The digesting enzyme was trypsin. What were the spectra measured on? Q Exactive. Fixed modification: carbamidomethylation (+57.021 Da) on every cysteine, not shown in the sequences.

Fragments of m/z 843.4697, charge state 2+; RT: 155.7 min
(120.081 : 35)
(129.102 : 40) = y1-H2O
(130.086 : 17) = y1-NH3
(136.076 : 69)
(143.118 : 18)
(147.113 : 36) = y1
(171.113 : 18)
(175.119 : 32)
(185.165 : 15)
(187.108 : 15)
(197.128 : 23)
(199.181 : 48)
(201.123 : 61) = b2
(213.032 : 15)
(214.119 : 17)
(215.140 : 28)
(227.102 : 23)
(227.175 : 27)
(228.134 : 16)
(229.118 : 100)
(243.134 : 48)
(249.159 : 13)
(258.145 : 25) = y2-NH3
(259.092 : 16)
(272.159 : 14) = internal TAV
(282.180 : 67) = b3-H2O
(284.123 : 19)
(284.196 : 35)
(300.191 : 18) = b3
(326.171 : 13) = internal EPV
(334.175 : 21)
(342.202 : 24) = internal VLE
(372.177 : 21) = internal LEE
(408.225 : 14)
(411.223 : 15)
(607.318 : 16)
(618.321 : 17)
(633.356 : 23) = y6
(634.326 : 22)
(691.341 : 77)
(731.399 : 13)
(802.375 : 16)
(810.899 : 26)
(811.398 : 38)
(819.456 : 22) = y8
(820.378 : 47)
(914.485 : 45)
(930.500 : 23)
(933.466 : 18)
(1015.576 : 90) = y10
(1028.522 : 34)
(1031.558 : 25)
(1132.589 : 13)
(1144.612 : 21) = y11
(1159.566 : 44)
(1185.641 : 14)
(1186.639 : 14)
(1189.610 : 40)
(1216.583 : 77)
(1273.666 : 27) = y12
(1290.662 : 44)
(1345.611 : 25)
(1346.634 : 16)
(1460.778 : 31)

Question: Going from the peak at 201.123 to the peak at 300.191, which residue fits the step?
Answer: Subtraction gives 99.068, which matches the residue mass of valine (V) (99.068).

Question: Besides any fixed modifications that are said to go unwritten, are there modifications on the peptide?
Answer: None to report.

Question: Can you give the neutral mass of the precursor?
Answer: 1684.925 Da; that is (m/z − 1.00728) times 2.

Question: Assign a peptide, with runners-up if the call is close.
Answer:
1. LSVLEEPVSVSTAVQK (confidence 0.99)

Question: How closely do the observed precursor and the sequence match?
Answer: The theoretical m/z is 843.4696, which gives an error of +0.1 ppm.